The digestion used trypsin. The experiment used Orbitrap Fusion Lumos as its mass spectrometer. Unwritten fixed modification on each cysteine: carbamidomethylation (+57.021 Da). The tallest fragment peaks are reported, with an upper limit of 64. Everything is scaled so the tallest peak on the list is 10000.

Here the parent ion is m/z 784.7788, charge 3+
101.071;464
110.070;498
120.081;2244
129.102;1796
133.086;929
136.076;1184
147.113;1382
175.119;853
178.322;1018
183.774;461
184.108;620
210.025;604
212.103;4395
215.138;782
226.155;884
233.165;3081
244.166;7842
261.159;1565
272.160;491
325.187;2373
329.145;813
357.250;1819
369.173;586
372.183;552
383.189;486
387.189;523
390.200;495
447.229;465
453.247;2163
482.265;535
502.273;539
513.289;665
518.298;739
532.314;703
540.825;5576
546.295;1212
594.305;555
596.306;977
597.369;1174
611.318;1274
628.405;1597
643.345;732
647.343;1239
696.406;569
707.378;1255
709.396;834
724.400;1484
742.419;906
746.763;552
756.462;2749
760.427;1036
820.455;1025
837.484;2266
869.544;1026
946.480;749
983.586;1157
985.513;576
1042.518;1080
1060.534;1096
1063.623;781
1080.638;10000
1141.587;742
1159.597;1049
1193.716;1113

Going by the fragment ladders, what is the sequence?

Taking the precursor at m/z 784.7788 with its charge of 3+, we get a neutral mass of 2351.315 Da.

y ions, from the C-terminus, starting at water plus a proton (19.018):
y1 147.113: +128.095 = K
y2 244.166: +97.053 = P
y3 357.250: +113.084 = L/I
y(n) 628.405: +271.155 = an unread stretch
y(n) 756.462: +128.057 = Q
y(n) 869.544: +113.082 = L/I
y(n) 983.586: +114.042 = N
y(n) 1080.638: +97.052 = P
y(n) 1193.716: +113.078 = L/I
Going from the last y ion to the whole peptide (MH+): 1158.61 = an unread stretch

b fragments, read from the N-terminus, starting with one proton (1.007):
b2 261.159: +260.152 = a mass that would fit F + L/I
b3 390.200: +129.041 = E
b4 447.229: +57.029 = G
b5 546.295: +99.066 = V
b6 647.343: +101.048 = T
b7 760.427: +113.084 = L/I
b9 946.480: +186.053 = a mass that would fit A + D, or E + G
b(n) 1060.534: +114.054 = tentatively N, or G + G
b(n) 1159.597: +99.063 = V

Reading, N- to C-terminus: (260.152 Da)EGVTL(186.053 Da)(114.054 Da)VLPNLQ(271.155 Da)LPK (unresolved stretches are given as masses). Mass does not tell L from I, so L stands for either.

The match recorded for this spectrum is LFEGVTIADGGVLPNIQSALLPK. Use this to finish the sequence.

The gap of 260.152 is LF, calculated 260.152.
The gap of 186.053 is AD, calculated 186.064.
The gap of 114.054 is GG, calculated 114.043.
The gap of 271.155 is SAL, calculated 271.153.
Whole peptide: calculated 2351.310 Da, measured 2351.315.

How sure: secure, 99%
Fragment annotation:
y1: 147.113
y2: 244.166
y3: 357.250
y6: 628.405
y7: 756.462
y8: 869.544
y9: 983.586
y10: 1080.638
y10++: 540.825
y11: 1193.716
y11++: 597.369
b2: 261.159
b3: 390.200
b4: 447.229
b5: 546.295
b6: 647.343
b7: 760.427
b9: 946.480
b11: 1060.534
b12: 1159.597
y1-H2O: 129.102
y2-H2O: 226.155
y10-NH3: 1063.623
y10-NH3++: 532.314
b7-H2O: 742.419
b10-H2O: 985.513
b11-H2O: 1042.518
b12-H2O: 1141.587
a2: 233.165
a5: 518.298
PN-CO internal: 184.108
PN internal: 212.103
TI internal: 215.138
SAL internal: 272.160
LPN internal: 325.187
DGGV internal: 329.145
EGVT internal: 387.189
PNIQ internal: 453.247
PNIQSA internal: 611.318
imm Q: 101.071
imm F: 120.081